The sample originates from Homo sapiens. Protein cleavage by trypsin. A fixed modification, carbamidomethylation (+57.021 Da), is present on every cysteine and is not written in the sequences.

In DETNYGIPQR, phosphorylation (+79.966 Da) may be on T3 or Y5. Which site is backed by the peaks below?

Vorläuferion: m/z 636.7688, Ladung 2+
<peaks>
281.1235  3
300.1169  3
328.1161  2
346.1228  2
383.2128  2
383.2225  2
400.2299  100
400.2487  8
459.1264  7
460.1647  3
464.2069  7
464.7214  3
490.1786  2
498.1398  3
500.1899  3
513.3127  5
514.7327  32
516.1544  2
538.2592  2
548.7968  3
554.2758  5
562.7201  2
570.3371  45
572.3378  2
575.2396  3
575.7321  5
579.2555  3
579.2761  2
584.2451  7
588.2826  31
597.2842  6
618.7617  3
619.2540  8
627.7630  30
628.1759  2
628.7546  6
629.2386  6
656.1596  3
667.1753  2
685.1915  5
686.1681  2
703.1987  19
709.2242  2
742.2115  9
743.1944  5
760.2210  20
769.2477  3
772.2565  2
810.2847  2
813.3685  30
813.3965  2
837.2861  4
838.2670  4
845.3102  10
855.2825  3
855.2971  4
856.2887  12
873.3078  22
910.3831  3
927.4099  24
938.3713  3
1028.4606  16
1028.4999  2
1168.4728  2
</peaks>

It sits on Y5: DETNY[+79.9663]GIPQR. Agreement with y7^2 at 464.2069, y6 at 813.3685 and y7 at 927.4099 is found for Y5 but not for T3.

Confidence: almost certain
Fragment annotation:
328.1161 → b3-H2O
346.1228 → b3
400.2299 → y3
459.1264 → internal-TNY[+79.9663]
460.1647 → b4
464.2069 → y7^2
513.3127 → y4
514.7327 → y8^2
570.3371 → y5
579.2555 → y9^2
627.7630 → prec-H2O^2
685.1915 → b5-H2O
686.1681 → b5-NH3
703.1987 → b5
742.2115 → b6-H2O
743.1944 → b6-NH3
760.2210 → b6
813.3685 → y6
845.3102 → a7
855.2971 → b7-H2O
856.2887 → b7-NH3
873.3078 → b7
910.3831 → y7-NH3
927.4099 → y7
1028.4606 → y8